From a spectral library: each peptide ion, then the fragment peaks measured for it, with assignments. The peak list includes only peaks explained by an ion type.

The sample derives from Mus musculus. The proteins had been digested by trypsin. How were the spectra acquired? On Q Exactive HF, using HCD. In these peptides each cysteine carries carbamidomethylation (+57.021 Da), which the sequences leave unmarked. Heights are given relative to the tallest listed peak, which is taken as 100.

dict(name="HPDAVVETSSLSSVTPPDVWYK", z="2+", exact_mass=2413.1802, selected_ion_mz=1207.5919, productMz=[129.102, 130.086, 147.112, 159.092, 235.118, 284.123, 310.138, 310.175, 322.156, 332.134, 350.146, 383.191, 409.206, 421.180, 482.259, 492.253, 496.253, 502.236, 520.249, 595.314, 601.307, 611.299, 619.311, 730.346, 748.361, 758.350, 807.401, 849.408, 886.432, 904.452, 1005.492, 1118.536, 1136.547, 1191.597, 1198.586, 1223.591, 1278.641, 1391.664, 1409.692, 1478.745, 1492.728, 1510.740, 1565.759, 1666.810, 1795.851, 1894.926, 2065.033, 2180.040], abundance=[9, 7, 13, 5, 71, 11, 13, 20, 3, 29, 7, 10, 21, 7, 5, 7, 24, 5, 13, 19, 3, 5, 11, 11, 7, 6, 9, 5, 9, 100, 27, 6, 7, 7, 19, 6, 12, 13, 11, 3, 22, 26, 6, 7, 8, 3, 3, 6], ion=["y1-18", "y1-17", "y1", "immonium W", "b2", "int. PDA", "int. PPD", "y2", "a3", "b3-18", "b3", "int. PDAV", "int. PPDV", "b4", "int. PDAVV", "a5", "y3", "b5-18", "b5", "y4", "b6-18", "int. PDAVVE", "b6", "b7-18", "b7", "int. PPDVWY", "y6", "b8", "y7-18", "y7", "y8", "b11-18", "b11", "y10", "precursor-18^2", "b12", "y11", "b14-18", "b14", "y13", "b15-18", "b15", "y14", "y15", "y16", "y17", "y19", "y20"])
P(correct): 99%

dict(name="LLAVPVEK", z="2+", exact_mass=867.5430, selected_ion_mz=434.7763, productMz=[129.102, 130.086, 143.117, 147.112, 157.133, 169.133, 171.112, 185.128, 197.128, 199.180, 227.174, 258.144, 268.164, 276.154, 284.195, 298.210, 326.170, 367.233, 375.223, 381.247, 425.236, 454.266, 472.275, 571.342, 642.379, 755.462], abundance=[13, 6, 3, 12, 2, 18, 2, 6, 18, 65, 25, 21, 5, 27, 1, 7, 23, 2, 5, 2, 2, 5, 100, 11, 30, 7], ion=["y1-18", "y1-17", "int. AV-28", "y1", "int. LA-28", "int. VP-28", "int. AV", "int. LA", "int. VP", "a2", "b2", "y2-18", "int. AVP", "y2", "int. LAV", "b3", "int. PVE", "int. AVPV", "y3", "int. LAVP", "int. VPVE", "y4-18", "y4", "y5", "y6", "y7"])
P(correct): 99%

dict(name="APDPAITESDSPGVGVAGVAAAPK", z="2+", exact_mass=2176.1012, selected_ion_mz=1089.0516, productMz=[129.102, 141.102, 147.112, 169.096, 213.087, 226.153, 244.165, 282.179, 284.123, 315.206, 381.174, 386.239, 424.216, 452.212, 457.275, 494.257, 565.295, 613.359, 648.340, 840.495, 1093.626, 1180.668, 1295.672, 1382.736, 1511.756, 1612.790], abundance=[19, 12, 14, 48, 16, 11, 100, 22, 46, 11, 12, 15, 13, 38, 14, 18, 51, 12, 12, 15, 44, 16, 11, 13, 18, 43], ion=["y1-18", "a2", "y1", "b2", "int. PD", "y2-18", "y2", "int. PAI", "b3", "y3", "b4", "y4", "a5", "b5", "y5", "int. PDPAI", "b6", "y7", "y15^2", "y10", "y13", "y14", "y15", "y16", "y17", "y18"])
P(correct): 99%

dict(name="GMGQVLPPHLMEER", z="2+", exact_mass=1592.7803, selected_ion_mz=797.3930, productMz=[175.118, 185.164, 186.087, 189.069, 213.159, 228.134, 285.155, 304.158, 317.126, 374.145, 473.215, 504.747, 911.431, 1008.489, 1121.563, 1220.632], abundance=[29, 17, 6, 21, 15, 5, 5, 4, 5, 6, 6, 17, 16, 100, 21, 7], ion=["y1", "int. VL-28", "int. GQ", "b2", "int. VL", "int. QV", "int. GQV", "y2", "int. MGQ", "b4", "b5", "y8^2", "y7", "y8", "y9", "y10"])
P(correct): 99%

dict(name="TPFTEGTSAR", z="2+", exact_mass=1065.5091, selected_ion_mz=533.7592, productMz=[120.081, 158.092, 171.112, 175.118, 181.096, 199.107, 346.173, 474.233, 483.237, 491.256, 620.298, 703.339, 721.344, 868.412, 965.467], abundance=[75, 15, 75, 60, 30, 52, 17, 5, 14, 43, 52, 6, 100, 75, 6], ion=["immonium F", "y1-17", "a2", "y1", "b2-18", "b2", "b3", "y5-17", "y9^2", "y5", "y6", "y7-18", "y7", "y8", "y9"])
P(correct): 99%